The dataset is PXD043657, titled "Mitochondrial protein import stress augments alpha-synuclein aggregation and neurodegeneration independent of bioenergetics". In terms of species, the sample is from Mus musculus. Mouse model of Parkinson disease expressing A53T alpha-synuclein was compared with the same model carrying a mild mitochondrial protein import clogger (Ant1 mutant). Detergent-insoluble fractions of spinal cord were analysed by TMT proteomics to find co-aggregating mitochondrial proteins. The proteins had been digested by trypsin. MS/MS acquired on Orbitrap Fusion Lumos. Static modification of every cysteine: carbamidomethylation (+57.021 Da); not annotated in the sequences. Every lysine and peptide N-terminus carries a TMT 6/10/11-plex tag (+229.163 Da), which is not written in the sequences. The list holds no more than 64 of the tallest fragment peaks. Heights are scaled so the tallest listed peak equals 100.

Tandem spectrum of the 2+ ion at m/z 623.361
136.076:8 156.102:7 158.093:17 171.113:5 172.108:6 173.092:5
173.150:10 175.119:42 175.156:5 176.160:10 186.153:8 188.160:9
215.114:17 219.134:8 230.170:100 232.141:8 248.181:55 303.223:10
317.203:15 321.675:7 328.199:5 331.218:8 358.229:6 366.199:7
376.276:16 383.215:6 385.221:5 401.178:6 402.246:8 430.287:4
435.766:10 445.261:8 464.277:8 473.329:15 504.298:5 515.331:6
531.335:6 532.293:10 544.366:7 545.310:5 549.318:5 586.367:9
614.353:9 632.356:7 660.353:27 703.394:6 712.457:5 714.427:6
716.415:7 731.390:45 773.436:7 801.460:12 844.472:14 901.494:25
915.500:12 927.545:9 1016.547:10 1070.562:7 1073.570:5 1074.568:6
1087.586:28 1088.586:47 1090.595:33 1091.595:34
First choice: TNSQALGLGR (firm)
Modifications: only the fixed ones; Calculated monoisotopic mass: 1244.7040 Da; Explained intensity: 49%; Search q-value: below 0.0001; Taxon: Mus musculus; Residues the ladder does not order: none
Ions assigned:
136.076:8(unassigned) 156.102:7(unassigned) 158.093:17(y1-NH3) 171.113:5(unassigned) 172.108:6(unassigned) 173.092:5(unassigned)
173.150:10(unassigned) 175.119:42(y1) 175.156:5(unassigned) 176.160:10(unassigned) 186.153:8(unassigned) 188.160:9(unassigned)
215.114:17(y2-NH3) 219.134:8(unassigned) 230.170:100(tag ion) 232.141:8(y2) 248.181:55(unassigned) 303.223:10(a1)
317.203:15(unassigned) 321.675:7(unassigned) 328.199:5(y3-NH3) 331.218:8(b1) 358.229:6(unassigned) 366.199:7(unassigned)
376.276:16(unassigned) 383.215:6(unassigned) 385.221:5(y4-NH3) 401.178:6(int NSQA) 402.246:8(y4) 430.287:4(unassigned)
435.766:10(unassigned) 445.261:8(b2) 464.277:8(unassigned) 473.329:15(unassigned) 504.298:5(a3) 515.331:6(y5)
531.335:6(unassigned) 532.293:10(b3) 544.366:7(unassigned) 545.310:5(unassigned) 549.318:5(unassigned) 586.367:9(y6)
614.353:9(prec-H2O 2+) 632.356:7(a4) 660.353:27(b4) 703.394:6(a5) 712.457:5(unassigned) 714.427:6(y7)
716.415:7(unassigned) 731.390:45(b5) 773.436:7(unassigned) 801.460:12(y8) 844.472:14(b6) 901.494:25(b7)
915.500:12(y9) 927.545:9(unassigned) 1016.547:10(unassigned) 1070.562:7(unassigned) 1073.570:5(unassigned) 1074.568:6(unassigned)
1087.586:28(unassigned) 1088.586:47(unassigned) 1090.595:33(unassigned) 1091.595:34(unassigned)